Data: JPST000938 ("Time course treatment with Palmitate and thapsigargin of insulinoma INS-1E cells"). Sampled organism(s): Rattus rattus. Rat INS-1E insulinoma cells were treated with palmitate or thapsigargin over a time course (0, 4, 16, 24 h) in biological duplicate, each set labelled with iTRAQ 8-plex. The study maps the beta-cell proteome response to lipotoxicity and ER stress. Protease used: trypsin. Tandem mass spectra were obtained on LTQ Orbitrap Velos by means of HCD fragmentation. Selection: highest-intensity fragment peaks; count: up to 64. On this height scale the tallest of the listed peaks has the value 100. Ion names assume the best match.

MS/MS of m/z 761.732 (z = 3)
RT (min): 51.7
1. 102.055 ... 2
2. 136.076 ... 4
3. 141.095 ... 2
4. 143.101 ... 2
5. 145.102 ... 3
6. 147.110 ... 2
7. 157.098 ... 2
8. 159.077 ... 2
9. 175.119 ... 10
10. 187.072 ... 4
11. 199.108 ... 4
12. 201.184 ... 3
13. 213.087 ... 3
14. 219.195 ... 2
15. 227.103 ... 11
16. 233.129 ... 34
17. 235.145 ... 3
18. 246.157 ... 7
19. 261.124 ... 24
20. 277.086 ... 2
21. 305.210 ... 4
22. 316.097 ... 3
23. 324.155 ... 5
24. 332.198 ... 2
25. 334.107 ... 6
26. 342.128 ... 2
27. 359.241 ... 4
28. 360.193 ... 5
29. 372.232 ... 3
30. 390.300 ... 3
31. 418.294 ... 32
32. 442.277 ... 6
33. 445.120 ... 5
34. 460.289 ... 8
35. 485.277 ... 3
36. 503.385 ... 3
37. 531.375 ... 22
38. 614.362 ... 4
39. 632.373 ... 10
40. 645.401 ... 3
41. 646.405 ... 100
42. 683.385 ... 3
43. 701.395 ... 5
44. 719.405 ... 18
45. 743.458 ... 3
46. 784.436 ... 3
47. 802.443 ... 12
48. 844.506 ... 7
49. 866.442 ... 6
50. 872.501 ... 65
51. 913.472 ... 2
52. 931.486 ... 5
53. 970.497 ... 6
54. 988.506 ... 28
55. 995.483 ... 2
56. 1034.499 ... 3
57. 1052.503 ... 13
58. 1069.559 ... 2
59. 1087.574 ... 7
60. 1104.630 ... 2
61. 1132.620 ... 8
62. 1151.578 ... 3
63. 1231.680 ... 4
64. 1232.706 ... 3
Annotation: 175.119 is y1; 246.157 is y2; 359.241 is y3; 460.289 is y4; 632.373 is y6; 719.405 is y7; 866.442 is y8; 995.483 is y9; 1052.503 is y10; 1151.578 is y11; 418.294 is b1; 531.375 is b2; 646.405 is b3; 743.458 is b4; 872.501 is b5; 1132.620 is b7; 1231.680 is b8; 442.277 is y4-H2O; 614.362 is y6-H2O; 701.395 is y7-H2O; 802.443 is y8-CH4SO; 931.486 is y9-CH4SO; 988.506 is y10-CH4SO; 1034.499 is y10-H2O; 1087.574 is y11-CH4SO; 390.300 is a1; 503.385 is a2; 844.506 is a5; 1104.630 is a7; 157.098 is internal VG; 159.077 is internal GE-CO; 187.072 is internal GE; 199.108 is internal PE-CO; 213.087 is internal DP; 227.103 is internal PE; 233.129 is internal PY-CO; 261.124 is internal PY; 277.086 is internal EM[+15.9949]; 316.097 is internal GEM[+15.9949]-H2O; 324.155 is internal PEP; 334.107 is internal GEM[+15.9949]; 342.128 is internal DPE; 360.193 is internal PYV; 102.055 is E immonium; 136.076 is Y immonium; 305.210 is whole tag
Match: [+304.2054]-LLDPEPYVGEM[+15.9949]STATLAR
Confidence in the match: 0.99
Modifications: an iTRAQ 8-plex tag on the N-terminus and oxidation on M11
Elemental formula: C93[13C]7H163N24[15N]O33S
Theoretical neutral mass: 2282.1771 Da
Intensity explained: 91%
Bonds covered: 15 of 17
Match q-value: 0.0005
Neutral mass: 2282.174 Da